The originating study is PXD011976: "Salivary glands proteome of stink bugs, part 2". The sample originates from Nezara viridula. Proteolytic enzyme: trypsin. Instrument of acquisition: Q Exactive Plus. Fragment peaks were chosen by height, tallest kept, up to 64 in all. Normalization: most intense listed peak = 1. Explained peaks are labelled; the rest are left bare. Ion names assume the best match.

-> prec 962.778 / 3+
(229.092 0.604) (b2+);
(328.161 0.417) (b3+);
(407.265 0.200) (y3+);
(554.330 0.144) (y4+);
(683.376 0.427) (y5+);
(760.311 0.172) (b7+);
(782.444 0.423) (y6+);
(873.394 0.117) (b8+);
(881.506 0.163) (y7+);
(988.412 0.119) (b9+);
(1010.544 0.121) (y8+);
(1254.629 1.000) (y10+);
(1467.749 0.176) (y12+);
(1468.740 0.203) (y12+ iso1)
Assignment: NNVDTDTLDSDTQNVDEEVVEFFIK
Conf.: 0.99
Calculated mass: 2885.3091 Da
Share of listed intensity explained: 100%
Backbone bonds with an ion: 13 of 24
Organism: Nezara viridula
Order not shown by the fragments: D4-T7, S10-Q13, N14-V15, D16-E17, F23-K25